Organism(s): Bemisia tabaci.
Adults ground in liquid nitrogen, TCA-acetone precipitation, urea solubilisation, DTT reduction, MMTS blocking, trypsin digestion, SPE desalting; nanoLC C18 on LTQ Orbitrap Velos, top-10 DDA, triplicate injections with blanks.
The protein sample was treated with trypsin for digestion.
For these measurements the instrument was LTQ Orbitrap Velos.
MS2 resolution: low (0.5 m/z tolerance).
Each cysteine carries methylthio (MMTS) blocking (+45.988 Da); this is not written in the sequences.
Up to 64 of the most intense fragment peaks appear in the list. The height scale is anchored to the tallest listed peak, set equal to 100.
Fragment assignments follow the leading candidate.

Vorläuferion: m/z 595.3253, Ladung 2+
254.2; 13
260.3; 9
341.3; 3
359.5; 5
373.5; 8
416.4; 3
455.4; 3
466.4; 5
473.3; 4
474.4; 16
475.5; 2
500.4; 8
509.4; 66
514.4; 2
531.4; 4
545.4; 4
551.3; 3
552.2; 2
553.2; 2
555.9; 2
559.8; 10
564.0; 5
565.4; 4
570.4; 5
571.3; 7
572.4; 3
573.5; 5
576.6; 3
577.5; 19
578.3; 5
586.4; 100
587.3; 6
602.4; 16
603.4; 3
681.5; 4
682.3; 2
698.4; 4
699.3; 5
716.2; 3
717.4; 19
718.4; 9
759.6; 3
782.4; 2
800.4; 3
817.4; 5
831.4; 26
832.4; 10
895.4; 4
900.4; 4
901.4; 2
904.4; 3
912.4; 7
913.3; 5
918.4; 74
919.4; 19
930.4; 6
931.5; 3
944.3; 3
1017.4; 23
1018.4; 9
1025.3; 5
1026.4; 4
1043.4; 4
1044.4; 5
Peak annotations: [(254.2, "b3-18"), (260.3, "y2"), (473.3, "b5"), (474.4, "y4"), (475.5, "y4 M+1"), (500.4, "y10-18(2+)"), (509.4, "y10(2+)"), (545.4, "y5"), (559.8, "y11(2+)"), (571.3, "b6-17"), (572.4, "b6-17 M+1"), (586.4, "precursor-18(2+)"), (602.4, "y6"), (603.4, "y6 M+1"), (698.4, "b8-18"), (716.2, "b8"), (717.4, "y7"), (718.4, "y7 M+1"), (800.4, "b9-17"), (817.4, "b9"), (831.4, "y8"), (832.4, "y8 M+1"), (900.4, "y9-18"), (912.4, "b10-18"), (918.4, "y9"), (919.4, "y9 M+1"), (930.4, "b10"), (931.5, "b10 M+1"), (1017.4, "y10"), (1018.4, "y10 M+1")]
ID: ATVSNDGATILK
Conf.: firm
PTMs: none
Formula: C50H88N14O19
Calculated mass: 1188.6350 Da
Protein match: T-complex protein 1 subunit eta (BEMITA_LOCUS10104, A0A9P0G2M0)
Residues: 55-66
Precursor neutral mass: 1188.636 Da
Order not fixed by the main ion series: L11-K12